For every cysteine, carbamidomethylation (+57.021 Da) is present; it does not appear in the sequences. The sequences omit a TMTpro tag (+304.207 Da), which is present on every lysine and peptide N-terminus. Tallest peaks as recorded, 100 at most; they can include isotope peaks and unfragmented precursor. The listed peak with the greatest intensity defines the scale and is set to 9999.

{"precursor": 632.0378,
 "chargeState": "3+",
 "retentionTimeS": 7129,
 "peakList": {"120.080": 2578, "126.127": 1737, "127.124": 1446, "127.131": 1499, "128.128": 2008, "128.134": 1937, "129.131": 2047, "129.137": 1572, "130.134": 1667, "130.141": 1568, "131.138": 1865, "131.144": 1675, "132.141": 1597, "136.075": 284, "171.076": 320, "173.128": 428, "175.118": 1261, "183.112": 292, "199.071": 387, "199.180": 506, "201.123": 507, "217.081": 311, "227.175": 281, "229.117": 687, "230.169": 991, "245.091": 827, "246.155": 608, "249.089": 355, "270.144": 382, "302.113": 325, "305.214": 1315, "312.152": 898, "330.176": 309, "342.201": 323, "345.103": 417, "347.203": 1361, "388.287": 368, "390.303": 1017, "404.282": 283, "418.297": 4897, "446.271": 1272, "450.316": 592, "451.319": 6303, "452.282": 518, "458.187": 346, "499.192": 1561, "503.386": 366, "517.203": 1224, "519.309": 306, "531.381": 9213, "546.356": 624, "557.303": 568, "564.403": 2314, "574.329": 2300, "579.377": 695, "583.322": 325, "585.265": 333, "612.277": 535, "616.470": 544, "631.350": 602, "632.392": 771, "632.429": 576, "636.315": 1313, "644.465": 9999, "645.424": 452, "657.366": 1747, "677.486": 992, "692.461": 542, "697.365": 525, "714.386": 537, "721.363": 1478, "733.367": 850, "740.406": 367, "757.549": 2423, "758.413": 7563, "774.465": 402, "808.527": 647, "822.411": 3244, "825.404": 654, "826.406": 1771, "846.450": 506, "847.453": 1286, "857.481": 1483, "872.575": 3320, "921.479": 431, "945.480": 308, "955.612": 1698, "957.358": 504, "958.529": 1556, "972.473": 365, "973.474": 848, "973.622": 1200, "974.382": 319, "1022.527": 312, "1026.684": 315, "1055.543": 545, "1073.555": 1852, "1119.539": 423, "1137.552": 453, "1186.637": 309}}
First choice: LLLLDTVTM[Oxidation]QVTAR
Probability: 99%
Alternatives: none found
Modifications: oxidation on M9
Molecular formula: C77[13C]7H149N19[15N]2O25S
Calculated mass: 1893.0930 Da
Error: -0.7 ppm
Intensity explained: 69%
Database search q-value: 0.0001
Protein: Coatomer subunit gamma-1 (Copg1, Q9QZE5)
Protein positions: 846-859
Organism: Mus musculus
Neutral mass: 1893.092 Da
Explained peaks: y1 +R = 175.118 | y2 +A = 246.155 | y3 +T = 347.203 | y4 +V = 446.271 | y5 +Q = 574.329 | y6 +M[Oxidation] = 721.363 | y7 +T = 822.411 | y8 +V = 921.479 | y9 +T = 1022.527 | y10 +D = 1137.552 | b1 +L = 418.297 | b2 +L = 531.381 | b3 +L = 644.465 | b4 +L = 757.549 | b5 +D = 872.575 | b6 +T = 973.622 | y3-17 = 330.176 | y5-17 = 557.303 | y6-64 = 657.366 | y7-64 = 758.413 | y8-64 = 857.481 | y9-64 = 958.529 | y10-64 = 1073.555 | y10-18 = 1119.539 | y11-64 = 1186.637 | b6-18 = 955.612 | a1 = 390.303 | a2 = 503.386 | a3 = 616.470 | int TV-28 = 173.128 | int TV-18 = 183.112 | int DT-18 = 199.071 | int LL-28 = 199.180 | int TV = 201.123 | int DT = 217.081 | int LL = 227.175 | int LD = 229.117 | int TM[Oxidation] = 249.089 | int LLD = 342.201 | tag ion = 305.214 | reporter = 126.127 | reporter = 127.124 | reporter = 127.131 | reporter = 128.128 | reporter = 128.134 | reporter = 129.131 | reporter = 129.137 | reporter = 130.134 | reporter = 130.141 | reporter = 131.138 | reporter = 131.144 | reporter = 132.141
Probable second peptide in the scan: TDDPLLQLLQK (3+), giving y1 = 451.319 | y2 = 579.377 | b3 = 636.315 | y3 = 692.461 | b4 = 733.367 | b5 = 846.450

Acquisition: The sample was sourced from Mus musculus. The study asks whether the phosphatases Phlpp1 and Phlpp2 regulate endochondral ossification and how their loss changes chondrocyte signaling. Chondrocytes from wild type, Phlpp1-/-, Phlpp2-/- and Phlpp1/2 double knockout mice were profiled by TMTpro-multiplexed total and phospho-proteomics, alongside transcriptomics. The sample: material: chondrocytes; extract: total protein (unenriched); fraction: 11. The protein sample was treated with trypsin for digestion. Instrument: Orbitrap Fusion Lumos.